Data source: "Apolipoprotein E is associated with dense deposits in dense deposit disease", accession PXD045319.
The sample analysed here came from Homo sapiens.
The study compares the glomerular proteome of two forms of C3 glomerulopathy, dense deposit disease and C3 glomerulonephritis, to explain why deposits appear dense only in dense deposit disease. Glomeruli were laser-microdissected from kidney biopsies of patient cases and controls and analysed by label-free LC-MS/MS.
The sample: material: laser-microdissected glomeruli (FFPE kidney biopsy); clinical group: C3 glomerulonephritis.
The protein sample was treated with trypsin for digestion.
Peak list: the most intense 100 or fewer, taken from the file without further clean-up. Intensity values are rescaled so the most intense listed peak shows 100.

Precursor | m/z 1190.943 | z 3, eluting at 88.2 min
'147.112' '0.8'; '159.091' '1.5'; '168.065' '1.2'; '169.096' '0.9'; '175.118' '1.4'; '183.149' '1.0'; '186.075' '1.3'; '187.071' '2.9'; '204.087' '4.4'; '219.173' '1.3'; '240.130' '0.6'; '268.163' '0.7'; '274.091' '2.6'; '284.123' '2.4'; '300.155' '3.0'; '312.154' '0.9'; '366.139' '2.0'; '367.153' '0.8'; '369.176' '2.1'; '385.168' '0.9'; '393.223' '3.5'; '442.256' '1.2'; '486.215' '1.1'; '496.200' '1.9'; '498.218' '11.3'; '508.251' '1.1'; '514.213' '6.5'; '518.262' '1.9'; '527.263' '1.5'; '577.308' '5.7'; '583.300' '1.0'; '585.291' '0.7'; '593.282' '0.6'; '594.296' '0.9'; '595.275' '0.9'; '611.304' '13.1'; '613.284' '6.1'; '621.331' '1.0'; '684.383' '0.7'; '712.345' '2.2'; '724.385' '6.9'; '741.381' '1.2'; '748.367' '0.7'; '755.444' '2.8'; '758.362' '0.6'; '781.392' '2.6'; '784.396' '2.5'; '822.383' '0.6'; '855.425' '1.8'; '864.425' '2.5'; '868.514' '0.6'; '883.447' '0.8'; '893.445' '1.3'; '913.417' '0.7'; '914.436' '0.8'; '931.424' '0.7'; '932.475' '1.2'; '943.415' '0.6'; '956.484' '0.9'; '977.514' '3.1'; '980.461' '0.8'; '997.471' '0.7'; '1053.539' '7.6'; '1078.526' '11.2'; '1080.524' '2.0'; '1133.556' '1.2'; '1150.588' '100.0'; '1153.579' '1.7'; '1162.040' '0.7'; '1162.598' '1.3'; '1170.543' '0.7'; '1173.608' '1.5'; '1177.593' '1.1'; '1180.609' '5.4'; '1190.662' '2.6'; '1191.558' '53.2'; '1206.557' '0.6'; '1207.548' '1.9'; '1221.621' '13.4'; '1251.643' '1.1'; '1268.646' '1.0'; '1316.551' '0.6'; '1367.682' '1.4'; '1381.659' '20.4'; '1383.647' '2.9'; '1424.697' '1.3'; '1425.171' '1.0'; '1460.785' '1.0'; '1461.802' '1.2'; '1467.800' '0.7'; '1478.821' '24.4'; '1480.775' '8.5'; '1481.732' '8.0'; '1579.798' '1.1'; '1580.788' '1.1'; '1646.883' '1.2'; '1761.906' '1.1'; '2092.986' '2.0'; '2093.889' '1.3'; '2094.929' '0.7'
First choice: (-17.03)-QSLGELIGTLNAAKVPADTEVVC(+57.02)APPTAYIDFAR (confidence 99%)
Calculated monoisotopic mass: 3569.8076 Da
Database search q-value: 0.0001
Protein: Triosephosphate isomerase (TPI1, P60174)
Measured neutral mass: 3569.807 Da
Peaks accounted for: 169.096 internal PA, 175.118 y1, 187.071 internal GE, 268.163 internal VPA, 284.123 internal PAD, 300.155 internal LGE, 312.154 b3, 369.176 b4, 385.168 internal PADT, 393.223 y3, 498.218 b5, 508.251 y4, 514.213 internal PADTE, 518.262 y9-H2O^2+, 527.263 y9^2+, 593.282 b6-H2O, 611.304 b6, 613.284 internal PADTEV, 621.331 y5, 724.385 b7, 781.392 y14-H2O^2+, 784.396 y6, 855.425 y7, 956.484 y8, 977.514 b10-H2O, 1053.539 y9, 1133.556 y10-NH3, 1150.588 y10, 1162.598 b12-H2O, 1180.609 b12, 1221.621 y11, 1251.643 b13, 1381.659 y12, 1460.785 b15-H2O, 1461.802 b15-NH3, 1478.821 b15, 1480.775 y28^2+, 1579.798 y14, 1646.883 b17, 1761.906 b18, 2092.986 y19